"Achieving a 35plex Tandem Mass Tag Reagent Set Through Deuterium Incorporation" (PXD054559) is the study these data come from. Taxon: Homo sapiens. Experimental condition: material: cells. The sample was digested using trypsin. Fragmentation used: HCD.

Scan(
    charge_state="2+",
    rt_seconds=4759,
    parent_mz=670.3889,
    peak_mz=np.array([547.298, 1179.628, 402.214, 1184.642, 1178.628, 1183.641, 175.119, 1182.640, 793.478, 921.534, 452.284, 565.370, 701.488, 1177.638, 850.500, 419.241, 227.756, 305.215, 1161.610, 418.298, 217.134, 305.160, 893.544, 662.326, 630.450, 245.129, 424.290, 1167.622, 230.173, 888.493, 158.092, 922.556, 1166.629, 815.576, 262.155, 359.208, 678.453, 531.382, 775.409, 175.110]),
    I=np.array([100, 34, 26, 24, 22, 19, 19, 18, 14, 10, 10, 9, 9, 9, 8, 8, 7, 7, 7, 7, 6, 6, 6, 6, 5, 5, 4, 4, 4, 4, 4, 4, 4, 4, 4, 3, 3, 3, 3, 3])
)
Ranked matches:
- (tmtpro)-FLLDGAPFR	firm, 99%
Elemental formula: C58[13C]7H99N13[15N]2O15
Theoretical neutral mass: 1338.7621 Da
Bonds covered: 7 of 8
From protein: Beta-galactosidase-1-like protein (GLB1L, Q6UWU2)
Residues: 39-47
Precursor neutral mass: 1338.763 Da
Annotation: 158.092 y1-NH3, 175.119 y1, 217.134 int. PF-CO, 245.129 int. PF, 305.160 y2-NH3, 305.215 whole tag, 402.214 y3-NH3, 419.241 y3, 424.290 a1, 452.284 b1, 547.298 y5, 565.370 b2, 662.326 y6, 678.453 b3, 775.409 y7, 793.478 b4, 850.500 b5, 888.493 y8, 893.544 a6, 921.534 b6